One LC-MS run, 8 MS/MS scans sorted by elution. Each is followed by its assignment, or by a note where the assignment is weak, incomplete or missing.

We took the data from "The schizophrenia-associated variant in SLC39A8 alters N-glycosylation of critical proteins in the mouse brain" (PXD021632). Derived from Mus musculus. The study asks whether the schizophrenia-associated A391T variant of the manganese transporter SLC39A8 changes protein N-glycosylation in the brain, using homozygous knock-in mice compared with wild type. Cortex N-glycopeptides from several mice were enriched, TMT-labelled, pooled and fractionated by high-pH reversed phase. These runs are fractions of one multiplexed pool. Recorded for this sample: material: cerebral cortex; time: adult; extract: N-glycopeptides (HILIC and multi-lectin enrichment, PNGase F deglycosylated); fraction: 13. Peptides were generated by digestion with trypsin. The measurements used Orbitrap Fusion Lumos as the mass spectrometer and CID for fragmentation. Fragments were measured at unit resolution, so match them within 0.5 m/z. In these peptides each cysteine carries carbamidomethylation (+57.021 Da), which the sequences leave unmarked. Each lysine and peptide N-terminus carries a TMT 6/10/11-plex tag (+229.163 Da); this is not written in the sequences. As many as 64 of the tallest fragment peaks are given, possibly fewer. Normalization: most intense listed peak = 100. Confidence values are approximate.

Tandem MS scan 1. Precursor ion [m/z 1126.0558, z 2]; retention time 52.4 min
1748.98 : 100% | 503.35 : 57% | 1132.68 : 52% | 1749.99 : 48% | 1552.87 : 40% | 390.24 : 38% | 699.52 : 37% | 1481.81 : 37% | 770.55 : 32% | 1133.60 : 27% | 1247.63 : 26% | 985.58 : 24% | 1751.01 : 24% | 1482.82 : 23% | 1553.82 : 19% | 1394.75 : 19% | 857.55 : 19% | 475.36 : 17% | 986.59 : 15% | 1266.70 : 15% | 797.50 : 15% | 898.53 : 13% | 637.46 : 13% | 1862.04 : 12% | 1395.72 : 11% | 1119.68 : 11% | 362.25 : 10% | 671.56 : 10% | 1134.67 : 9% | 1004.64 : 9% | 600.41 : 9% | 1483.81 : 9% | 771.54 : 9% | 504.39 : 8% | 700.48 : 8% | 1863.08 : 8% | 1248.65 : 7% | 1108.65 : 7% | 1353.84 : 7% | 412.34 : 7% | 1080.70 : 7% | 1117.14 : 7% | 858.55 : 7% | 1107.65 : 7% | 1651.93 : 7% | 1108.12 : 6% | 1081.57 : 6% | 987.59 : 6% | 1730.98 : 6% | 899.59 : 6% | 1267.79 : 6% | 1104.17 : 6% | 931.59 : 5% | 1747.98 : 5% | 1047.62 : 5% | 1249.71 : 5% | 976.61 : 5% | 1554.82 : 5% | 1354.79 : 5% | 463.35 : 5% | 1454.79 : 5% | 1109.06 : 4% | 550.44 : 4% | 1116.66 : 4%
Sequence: CLPVASFN(deam)FSTCSSSK
Estimated confidence: confident, 98%
Molecular formula: C92[13C]8H157N21[15N]2O31S2; Theoretical neutral mass: 2250.1066 Da; Precursor error: -4.3 ppm; Source protein: Disintegrin and metalloproteinase domain-containing protein 22 (Adam22, Q9R1V6)
Fragment ions: 362.25 [a1], 390.24 [b1], 463.35 [y2], 475.36 [a2], 503.35 [b2], 504.39 [b2 isotope], 550.44 [y3], 600.41 [b3], 637.46 [y4], 671.56 [a4], 699.52 [b4], 700.48 [b4 isotope], 770.55 [b5], 771.54 [b5 isotope], 797.50 [y5], 857.55 [b6], 858.55 [b6 isotope], 898.53 [y6], 899.59 [y6 isotope], 931.59 [y15++], 976.61 [a7], 985.58 [y7], 1004.64 [b7], 1117.14 [prec-H2O++], 1119.68 [b8], 1132.68 [y8], 1133.60 [y8 isotope], 1247.63 [y9], 1266.70 [b9], 1267.79 [b9 isotope], 1353.84 [b10], 1354.79 [b10 isotope], 1394.75 [y10], 1395.72 [y10 isotope], 1454.79 [b11], 1481.81 [y11], 1482.82 [y11 isotope], 1552.87 [y12], 1553.82 [y12 isotope], 1651.93 [y13], 1730.98 [y14-H2O], 1748.98 [y14], 1749.99 [y14 isotope], 1862.04 [y15], 1863.08 [y15 isotope]

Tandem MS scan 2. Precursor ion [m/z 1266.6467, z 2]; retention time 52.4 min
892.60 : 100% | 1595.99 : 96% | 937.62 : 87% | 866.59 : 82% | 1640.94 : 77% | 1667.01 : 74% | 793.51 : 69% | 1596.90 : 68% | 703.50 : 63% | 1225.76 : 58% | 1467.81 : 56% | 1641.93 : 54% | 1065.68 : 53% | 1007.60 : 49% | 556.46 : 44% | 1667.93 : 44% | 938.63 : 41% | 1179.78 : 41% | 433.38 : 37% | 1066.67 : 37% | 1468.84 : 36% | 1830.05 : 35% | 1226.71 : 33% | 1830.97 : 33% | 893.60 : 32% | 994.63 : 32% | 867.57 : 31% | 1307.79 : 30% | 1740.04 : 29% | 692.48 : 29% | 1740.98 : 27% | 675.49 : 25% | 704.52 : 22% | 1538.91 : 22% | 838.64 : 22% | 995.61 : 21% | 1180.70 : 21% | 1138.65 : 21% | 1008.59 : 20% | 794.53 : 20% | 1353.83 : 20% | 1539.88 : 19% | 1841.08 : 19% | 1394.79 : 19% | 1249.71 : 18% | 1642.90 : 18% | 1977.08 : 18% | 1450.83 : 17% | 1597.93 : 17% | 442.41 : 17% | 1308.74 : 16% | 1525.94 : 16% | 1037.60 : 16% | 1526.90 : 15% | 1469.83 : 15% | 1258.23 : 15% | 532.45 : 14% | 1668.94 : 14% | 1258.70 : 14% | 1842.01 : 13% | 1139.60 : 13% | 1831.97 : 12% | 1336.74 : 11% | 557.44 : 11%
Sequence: VINFYAGANQSMN(deam)VTCVGK
Estimated confidence: confident, 99%
Molecular formula: C105[13C]8H180N26[15N]2O33S2; Theoretical neutral mass: 2531.2918 Da; Precursor error: -5.1 ppm; Source protein: Sodium/potassium-transporting ATPase subunit beta-2 (Atp1b2, P14231)
Fragment ions: 433.38 [y2], 442.41 [b2], 532.45 [y3], 556.46 [b3], 557.44 [b3 isotope], 675.49 [a4 or y4-NH3], 692.48 [y4], 703.50 [b4], 704.52 [b4 isotope], 793.51 [y5], 794.53 [y5 isotope], 838.64 [a5], 866.59 [b5], 867.57 [b5 isotope], 892.60 [y6], 893.60 [y6 isotope], 937.62 [b6], 938.63 [b6 isotope], 994.63 [b7], 995.61 [b7 isotope], 1007.60 [y7], 1008.59 [y7 isotope], 1065.68 [b8], 1066.67 [b8 isotope], 1138.65 [y8], 1139.60 [y8 isotope], 1179.78 [b9], 1180.70 [b9 isotope], 1225.76 [y9], 1226.71 [y9 isotope], 1307.79 [b10], 1308.74 [b10 isotope], 1336.74 [y10-NH3], 1353.83 [y10], 1394.79 [b11], 1450.83 [y11-NH3], 1467.81 [y11], 1468.84 [y11 isotope], 1525.94 [b12], 1526.90 [b12 isotope], 1538.91 [y12], 1539.88 [y12 isotope], 1595.99 [y13], 1596.90 [y13 isotope], 1640.94 [b13], 1641.93 [b13 isotope], 1667.01 [y14], 1667.93 [y14 isotope], 1740.04 [b14], 1740.98 [b14 isotope], 1830.05 [y15], 1830.97 [y15 isotope], 1841.08 [b15], 1842.01 [b15 isotope], 1977.08 [y16]

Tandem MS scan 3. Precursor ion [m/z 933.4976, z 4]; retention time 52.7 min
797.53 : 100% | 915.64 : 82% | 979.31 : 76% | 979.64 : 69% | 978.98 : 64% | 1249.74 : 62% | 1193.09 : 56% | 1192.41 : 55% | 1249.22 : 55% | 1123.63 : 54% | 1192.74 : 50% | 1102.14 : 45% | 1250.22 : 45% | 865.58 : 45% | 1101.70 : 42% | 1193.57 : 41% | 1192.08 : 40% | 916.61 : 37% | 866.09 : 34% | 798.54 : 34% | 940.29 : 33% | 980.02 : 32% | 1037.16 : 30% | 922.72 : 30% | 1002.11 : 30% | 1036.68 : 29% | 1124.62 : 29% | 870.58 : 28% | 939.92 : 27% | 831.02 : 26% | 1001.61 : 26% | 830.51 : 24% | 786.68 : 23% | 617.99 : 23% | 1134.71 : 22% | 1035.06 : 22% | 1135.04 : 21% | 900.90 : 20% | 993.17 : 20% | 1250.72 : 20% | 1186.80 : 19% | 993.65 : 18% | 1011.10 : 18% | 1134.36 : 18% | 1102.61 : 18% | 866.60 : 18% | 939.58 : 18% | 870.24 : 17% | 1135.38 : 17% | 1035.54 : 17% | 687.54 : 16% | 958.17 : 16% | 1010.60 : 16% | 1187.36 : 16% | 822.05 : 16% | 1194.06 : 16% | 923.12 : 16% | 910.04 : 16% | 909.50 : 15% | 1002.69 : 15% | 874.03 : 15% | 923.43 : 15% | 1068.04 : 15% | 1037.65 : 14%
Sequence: TVTVGVEYRPVVAELAASPPSVRPGGN(deam)FTLTCR
Estimated confidence: fairly confident, 85%
Molecular formula: C162[13C]4H269N44[15N]O50S; Theoretical neutral mass: 3729.9715 Da; Precursor error: -2.7 ppm; Source protein: Intercellular adhesion molecule 5 (Icam5, Q60625)
Fragment ions: 617.99 [b9++], 687.54 [b5], 786.68 [b6], 797.53 [y6], 798.54 [y6 isotope], 874.03 [y16++], 909.50 [y17++], 915.64 [b7], 916.61 [b7 isotope], 1001.61 [y19++], 1036.68 [b18++], 1101.70 [y21++], 1123.63 [y10], 1124.62 [y10 isotope], 1249.22 [y24++]

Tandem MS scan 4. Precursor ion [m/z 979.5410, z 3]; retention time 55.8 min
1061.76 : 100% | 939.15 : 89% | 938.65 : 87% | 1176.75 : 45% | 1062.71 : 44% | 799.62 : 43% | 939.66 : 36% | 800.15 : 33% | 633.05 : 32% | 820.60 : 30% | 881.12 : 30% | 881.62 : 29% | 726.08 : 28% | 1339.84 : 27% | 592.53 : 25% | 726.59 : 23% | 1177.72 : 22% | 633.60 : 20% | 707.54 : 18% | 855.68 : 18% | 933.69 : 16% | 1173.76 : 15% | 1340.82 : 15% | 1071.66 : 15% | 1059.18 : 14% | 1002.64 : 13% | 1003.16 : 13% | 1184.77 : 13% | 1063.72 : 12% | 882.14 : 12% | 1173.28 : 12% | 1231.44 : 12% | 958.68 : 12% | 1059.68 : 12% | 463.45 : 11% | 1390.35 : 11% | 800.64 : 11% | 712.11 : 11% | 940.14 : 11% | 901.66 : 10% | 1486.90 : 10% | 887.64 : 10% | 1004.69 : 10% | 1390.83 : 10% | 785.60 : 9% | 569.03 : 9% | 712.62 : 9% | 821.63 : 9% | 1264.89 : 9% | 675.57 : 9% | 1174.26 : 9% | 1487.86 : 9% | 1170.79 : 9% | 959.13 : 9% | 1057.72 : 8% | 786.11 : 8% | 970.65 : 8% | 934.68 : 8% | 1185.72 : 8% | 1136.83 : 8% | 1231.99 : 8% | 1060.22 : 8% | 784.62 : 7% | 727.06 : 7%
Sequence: GNPKPALQWFYN(deam)GAILN(deam)ESK
Estimated confidence: confident, 98%
Molecular formula: C128[13C]12H213N28[15N]3O37; Theoretical neutral mass: 2935.6052 Da; Precursor error: -1.4 ppm; Source protein: BDNF/NT-3 growth factors receptor (Ntrk2, P15209)
Fragment ions: 463.45 [y2], 569.03 [b7++], 592.53 [y3], 633.05 [b8++], 707.54 [y4], 726.08 [b9++], 799.62 [b10++], 820.60 [y5], 821.63 [y5 isotope], 855.68 [b4], 881.12 [b11++], 933.69 [y6], 938.65 [b12++], 1002.64 [b14++], 1004.69 [y7], 1059.18 [b15++], 1061.76 [y8], 1062.71 [y8 isotope], 1136.83 [b7], 1173.28 [b17++], 1176.75 [y9], 1177.72 [y9 isotope], 1264.89 [b8], 1339.84 [y10], 1340.82 [y10 isotope], 1486.90 [y11], 1487.86 [y11 isotope]

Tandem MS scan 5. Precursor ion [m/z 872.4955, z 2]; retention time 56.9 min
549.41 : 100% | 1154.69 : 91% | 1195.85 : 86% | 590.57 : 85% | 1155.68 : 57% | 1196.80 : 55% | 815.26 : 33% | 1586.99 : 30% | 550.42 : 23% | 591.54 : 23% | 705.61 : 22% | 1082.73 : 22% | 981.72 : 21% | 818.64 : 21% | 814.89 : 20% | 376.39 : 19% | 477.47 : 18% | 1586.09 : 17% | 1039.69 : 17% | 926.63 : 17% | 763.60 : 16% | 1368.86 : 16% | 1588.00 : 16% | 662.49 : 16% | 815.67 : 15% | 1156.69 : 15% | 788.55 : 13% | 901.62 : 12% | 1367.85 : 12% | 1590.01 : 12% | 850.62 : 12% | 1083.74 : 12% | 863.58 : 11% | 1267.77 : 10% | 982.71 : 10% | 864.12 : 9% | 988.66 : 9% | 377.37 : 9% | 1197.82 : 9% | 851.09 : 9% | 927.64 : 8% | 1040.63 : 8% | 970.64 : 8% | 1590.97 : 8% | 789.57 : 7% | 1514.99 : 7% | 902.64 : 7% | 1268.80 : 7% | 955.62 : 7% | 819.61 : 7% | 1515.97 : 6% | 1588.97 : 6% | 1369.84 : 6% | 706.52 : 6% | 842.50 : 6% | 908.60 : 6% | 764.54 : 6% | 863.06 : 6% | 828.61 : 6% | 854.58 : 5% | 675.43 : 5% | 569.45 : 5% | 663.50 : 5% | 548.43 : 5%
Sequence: FGN(deam)LTYLN(deam)LTK
Estimated confidence: confident, 98%
Molecular formula: C76[13C]8H132N14[15N]2O23; Theoretical neutral mass: 1742.9860 Da; Precursor error: -5.5 ppm; Source protein: Protein ELFN1 (Elfn1, Q8C8T7)
Fragment ions: 376.39 [y1], 377.37 [b1], 477.47 [y2], 549.41 [b3], 550.42 [b3 isotope], 590.57 [y3], 591.54 [y3 isotope], 662.49 [b4], 663.50 [b4 isotope], 675.43 [y10-H2O++], 705.61 [y4], 706.52 [y4 isotope], 763.60 [b5], 764.54 [b5 isotope], 818.64 [y5], 819.61 [y5 isotope], 863.58 [prec-H2O++], 908.60 [b6-H2O], 926.63 [b6], 927.64 [b6 isotope], 981.72 [y6], 982.71 [y6 isotope], 1039.69 [b7], 1040.63 [b7 isotope], 1082.73 [y7], 1083.74 [y7 isotope], 1154.69 [b8], 1155.68 [b8 isotope], 1195.85 [y8], 1196.80 [y8 isotope], 1267.77 [b9], 1268.80 [b9 isotope], 1367.85 [y10], 1368.86 [b10], 1369.84 [b10 isotope]

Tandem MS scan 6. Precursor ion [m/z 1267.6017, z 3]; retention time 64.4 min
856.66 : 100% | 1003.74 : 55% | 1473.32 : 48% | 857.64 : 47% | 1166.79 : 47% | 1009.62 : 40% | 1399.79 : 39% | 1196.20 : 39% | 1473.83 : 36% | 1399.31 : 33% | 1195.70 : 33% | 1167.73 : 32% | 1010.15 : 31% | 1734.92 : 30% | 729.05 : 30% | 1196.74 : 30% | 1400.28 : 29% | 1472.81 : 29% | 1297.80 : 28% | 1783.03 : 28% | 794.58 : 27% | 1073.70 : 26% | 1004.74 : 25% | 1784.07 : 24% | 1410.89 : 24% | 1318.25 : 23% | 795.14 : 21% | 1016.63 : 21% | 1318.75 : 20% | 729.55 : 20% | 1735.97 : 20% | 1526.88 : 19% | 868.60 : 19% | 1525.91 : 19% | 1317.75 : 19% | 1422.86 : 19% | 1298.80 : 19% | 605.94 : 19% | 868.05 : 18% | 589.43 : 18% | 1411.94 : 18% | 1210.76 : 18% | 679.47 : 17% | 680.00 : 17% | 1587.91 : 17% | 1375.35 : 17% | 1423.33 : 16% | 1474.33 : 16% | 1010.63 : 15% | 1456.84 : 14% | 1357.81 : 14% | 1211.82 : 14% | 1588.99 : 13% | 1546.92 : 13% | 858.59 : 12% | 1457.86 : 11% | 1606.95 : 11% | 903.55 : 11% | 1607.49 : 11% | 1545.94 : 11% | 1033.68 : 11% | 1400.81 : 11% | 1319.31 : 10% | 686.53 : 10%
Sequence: DEDAENLGHFVMFPAN(deam)GSIDLMYFPYYGK picked at isotope +1
Estimated confidence: tentative, 55%
Fragment ions: 589.43 [b3], 605.94 [b9++], 679.47 [b10++], 729.05 [b11++], 794.58 [b12++], 856.66 [y5], 857.64 [y5 isotope], 868.05 [b13++], 903.55 [b6], 1003.74 [y6], 1004.74 [y6 isotope], 1009.62 [b16++], 1016.63 [b7], 1033.68 [y16++], 1073.70 [b8], 1166.79 [y7], 1167.73 [y7 isotope], 1195.70 [b20++], 1210.76 [b9], 1211.82 [b9 isotope], 1297.80 [y8], 1298.80 [y8 isotope], 1317.75 [b22++], 1357.81 [b10], 1399.31 [b23++], 1410.89 [y9], 1411.94 [y9 isotope], 1456.84 [b11], 1457.86 [b11 isotope], 1472.81 [b24++], 1525.91 [y10], 1526.88 [y10 isotope], 1587.91 [b12], 1588.99 [b12 isotope], 1734.92 [b13], 1735.97 [b13 isotope], 1783.03 [y13], 1784.07 [y13 isotope]

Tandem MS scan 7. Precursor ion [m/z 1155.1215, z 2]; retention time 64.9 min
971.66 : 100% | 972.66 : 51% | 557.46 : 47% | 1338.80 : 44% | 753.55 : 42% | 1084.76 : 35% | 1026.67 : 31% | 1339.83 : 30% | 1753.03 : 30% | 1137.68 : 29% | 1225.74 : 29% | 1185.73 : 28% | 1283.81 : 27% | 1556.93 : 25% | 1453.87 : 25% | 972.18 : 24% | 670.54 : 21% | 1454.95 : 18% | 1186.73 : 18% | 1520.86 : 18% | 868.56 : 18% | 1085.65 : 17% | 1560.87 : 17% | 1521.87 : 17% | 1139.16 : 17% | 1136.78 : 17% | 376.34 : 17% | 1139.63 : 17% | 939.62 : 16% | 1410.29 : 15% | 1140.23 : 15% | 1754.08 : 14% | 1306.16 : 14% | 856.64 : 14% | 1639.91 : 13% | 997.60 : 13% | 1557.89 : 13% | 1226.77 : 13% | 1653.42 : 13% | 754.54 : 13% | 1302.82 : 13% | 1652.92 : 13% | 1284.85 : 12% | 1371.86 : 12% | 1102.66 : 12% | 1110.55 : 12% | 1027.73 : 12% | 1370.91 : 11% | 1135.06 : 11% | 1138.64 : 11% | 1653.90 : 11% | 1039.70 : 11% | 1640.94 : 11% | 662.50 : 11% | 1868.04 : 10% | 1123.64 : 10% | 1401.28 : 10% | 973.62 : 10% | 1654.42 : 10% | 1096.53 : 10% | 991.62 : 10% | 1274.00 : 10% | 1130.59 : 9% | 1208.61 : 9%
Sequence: VIDLWDLAQSAN(deam)FTEK
Estimated confidence: confident, 99%
Molecular formula: C100[13C]8H167N21[15N]2O32; Theoretical neutral mass: 2308.2357 Da; Precursor error: -3.1 ppm; Source protein: Alpha-2-macroglobulin receptor-associated protein (Lrpap1, P55302)
Fragment ions: 376.34 [y1], 557.46 [b3], 670.54 [b4], 753.55 [y4], 754.54 [y4 isotope], 856.64 [b5], 868.56 [y5], 939.62 [y6], 971.66 [b6], 1026.67 [y7], 1027.73 [y7 isotope], 1084.76 [b7], 1085.65 [b7 isotope], 1137.68 [y8-NH3 or b8-H2O], 1225.74 [y9], 1226.77 [y9 isotope], 1283.81 [b9], 1284.85 [b9 isotope], 1338.80 [y10], 1339.83 [y10 isotope], 1370.91 [b10], 1371.86 [b10 isotope], 1453.87 [y11], 1454.95 [y11 isotope], 1556.93 [b12], 1557.89 [b12 isotope], 1639.91 [y12], 1640.94 [y12 isotope], 1753.03 [y13], 1754.08 [y13 isotope], 1868.04 [y14]

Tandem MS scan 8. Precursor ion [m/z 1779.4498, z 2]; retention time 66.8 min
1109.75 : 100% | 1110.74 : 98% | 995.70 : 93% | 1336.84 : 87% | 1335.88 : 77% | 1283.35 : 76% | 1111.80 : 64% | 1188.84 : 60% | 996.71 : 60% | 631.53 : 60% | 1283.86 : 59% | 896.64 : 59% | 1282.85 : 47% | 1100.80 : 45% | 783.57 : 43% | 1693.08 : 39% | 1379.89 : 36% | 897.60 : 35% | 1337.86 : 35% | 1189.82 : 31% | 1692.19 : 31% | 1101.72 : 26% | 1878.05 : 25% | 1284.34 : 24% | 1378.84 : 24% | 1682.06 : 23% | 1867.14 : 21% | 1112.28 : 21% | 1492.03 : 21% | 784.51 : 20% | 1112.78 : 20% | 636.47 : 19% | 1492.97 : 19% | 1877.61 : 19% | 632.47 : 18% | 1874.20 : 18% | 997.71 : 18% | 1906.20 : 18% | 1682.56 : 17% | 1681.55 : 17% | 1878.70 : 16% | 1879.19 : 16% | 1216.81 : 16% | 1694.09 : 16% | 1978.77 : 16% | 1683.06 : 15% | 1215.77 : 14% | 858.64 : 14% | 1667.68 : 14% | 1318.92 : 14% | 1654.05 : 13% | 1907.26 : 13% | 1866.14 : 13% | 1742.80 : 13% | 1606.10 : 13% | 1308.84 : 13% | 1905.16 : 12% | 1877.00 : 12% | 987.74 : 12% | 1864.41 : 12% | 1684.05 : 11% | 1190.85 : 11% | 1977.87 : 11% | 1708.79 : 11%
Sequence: VYGSFLVNPEPGYNVSLLYDLENLPASK picked at isotope +1
Estimated confidence: fairly confident, 95%
Molecular formula: C160[13C]8H256N34[15N]2O48; Theoretical neutral mass: 3555.8907 Da; Source protein: Actin-related protein 2/3 complex subunit 2 (Arpc2, Q9CVB6)
Fragment ions: 631.53 [y4], 632.47 [y4 isotope], 636.47 [b4], 783.57 [b5], 784.51 [b5 isotope], 858.64 [y6], 896.64 [b6], 897.60 [b6 isotope], 987.74 [y7], 995.70 [b7], 996.71 [b7 isotope], 1100.80 [y8], 1101.72 [y8 isotope], 1109.75 [b8], 1188.84 [b9-H2O], 1189.82 [b9-H2O isotope], 1215.77 [y9], 1318.92 [b10-NH3], 1335.88 [b10], 1378.84 [y10], 1492.03 [y11], 1492.97 [y11 isotope], 1606.10 [y27-H2O++], 1692.19 [y13], 1693.08 [y13 isotope], 1866.14 [b15], 1905.16 [y15], 1906.20 [y15 isotope]